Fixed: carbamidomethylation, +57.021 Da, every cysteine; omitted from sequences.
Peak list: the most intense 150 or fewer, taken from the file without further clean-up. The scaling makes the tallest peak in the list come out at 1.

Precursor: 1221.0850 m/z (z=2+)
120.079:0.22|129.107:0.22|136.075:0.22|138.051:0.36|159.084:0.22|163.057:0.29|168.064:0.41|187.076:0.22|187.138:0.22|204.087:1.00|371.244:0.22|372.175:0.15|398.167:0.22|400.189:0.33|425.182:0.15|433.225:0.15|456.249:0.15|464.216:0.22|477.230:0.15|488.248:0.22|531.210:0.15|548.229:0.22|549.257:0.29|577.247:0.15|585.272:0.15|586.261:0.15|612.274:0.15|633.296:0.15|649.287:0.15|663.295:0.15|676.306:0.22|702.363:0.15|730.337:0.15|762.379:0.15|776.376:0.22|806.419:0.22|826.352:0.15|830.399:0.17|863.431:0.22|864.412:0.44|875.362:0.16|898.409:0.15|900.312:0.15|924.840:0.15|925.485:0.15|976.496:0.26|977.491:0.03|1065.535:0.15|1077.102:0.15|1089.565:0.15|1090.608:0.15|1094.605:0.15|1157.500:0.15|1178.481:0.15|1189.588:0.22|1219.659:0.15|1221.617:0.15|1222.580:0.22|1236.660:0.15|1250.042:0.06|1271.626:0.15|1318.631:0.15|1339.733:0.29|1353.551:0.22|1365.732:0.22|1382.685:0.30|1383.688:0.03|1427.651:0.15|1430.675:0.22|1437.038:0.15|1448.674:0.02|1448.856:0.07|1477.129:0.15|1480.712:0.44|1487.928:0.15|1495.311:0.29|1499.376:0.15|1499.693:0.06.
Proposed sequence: FDVADQTAIDEFIISLDGTENK
ID confidence: very strong
PTMs: none
Formula: C107H165N25O40
Precursor mass error: -3.7 ppm
Bonds covered: 11 of 21
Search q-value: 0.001
Neutral mass: 2440.155 Da
Assignments: imm(F) (120.079) | y3-H2O (372.175) | b4 (433.225) | b5 (548.229) | y6 (663.295) | b6 (676.306) | y7 (776.376) | b8-H2O (830.399) | y8 (863.431) | y9 (976.496) | y9 iso1 (977.491) | y10 (1089.565) | y11 (1236.660) | y12 (1365.732) | b13-NH3 (1448.674) | y13 (1480.712)

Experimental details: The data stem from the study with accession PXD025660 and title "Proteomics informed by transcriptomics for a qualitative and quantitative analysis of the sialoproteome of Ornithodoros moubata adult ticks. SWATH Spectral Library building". Sample source (organism): Ornithodoros moubata. Recorded for this sample: material: saliva; time: adult, newly moulted, 4 months old; treatment: pilocarpine-stimulated salivation. The protease here was trypsin. These spectra were measured on TripleTOF 6600.